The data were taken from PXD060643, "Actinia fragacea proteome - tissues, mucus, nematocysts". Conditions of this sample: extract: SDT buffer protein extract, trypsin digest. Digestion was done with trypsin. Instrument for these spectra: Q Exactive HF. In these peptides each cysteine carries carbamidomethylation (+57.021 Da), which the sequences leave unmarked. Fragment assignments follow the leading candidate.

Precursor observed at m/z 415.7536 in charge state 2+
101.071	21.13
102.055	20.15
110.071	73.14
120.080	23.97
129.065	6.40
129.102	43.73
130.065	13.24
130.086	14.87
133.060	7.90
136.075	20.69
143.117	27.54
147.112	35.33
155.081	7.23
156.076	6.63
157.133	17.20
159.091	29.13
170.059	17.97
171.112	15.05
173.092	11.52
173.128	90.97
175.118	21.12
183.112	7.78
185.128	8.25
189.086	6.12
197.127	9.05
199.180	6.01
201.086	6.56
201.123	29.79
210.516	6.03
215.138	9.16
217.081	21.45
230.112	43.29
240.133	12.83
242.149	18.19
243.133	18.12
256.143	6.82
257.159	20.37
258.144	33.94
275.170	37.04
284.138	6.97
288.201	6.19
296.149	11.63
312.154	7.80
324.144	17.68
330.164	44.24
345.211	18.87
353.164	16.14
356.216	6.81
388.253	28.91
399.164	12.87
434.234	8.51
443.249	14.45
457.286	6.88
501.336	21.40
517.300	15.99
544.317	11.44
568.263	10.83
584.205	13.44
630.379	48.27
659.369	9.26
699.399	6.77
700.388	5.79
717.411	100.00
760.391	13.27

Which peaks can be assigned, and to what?
y1: 147.112
y2: 275.170
y3: 388.253
y4: 501.336
y5: 630.379
y6: 717.411
b2: 201.123
b3: 330.164
b4: 443.249
y1-H2O: 129.102
y1-NH3: 130.086
y2-H2O: 257.159
y2-NH3: 258.144
y6-H2O: 699.399
y6-NH3: 700.388
b2-H2O: 183.112
b3-H2O: 312.154
a2: 173.128
internal SE-CO: 189.086
internal EL-CO: 215.138
internal SE: 217.081
internal LQ: 242.149
internal EL: 243.133
internal ELL: 356.216
immonium Q: 101.071
immonium E: 102.055

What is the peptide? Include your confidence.
ISELLQK, secure, 99%

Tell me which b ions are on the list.
b2, b3 and b4.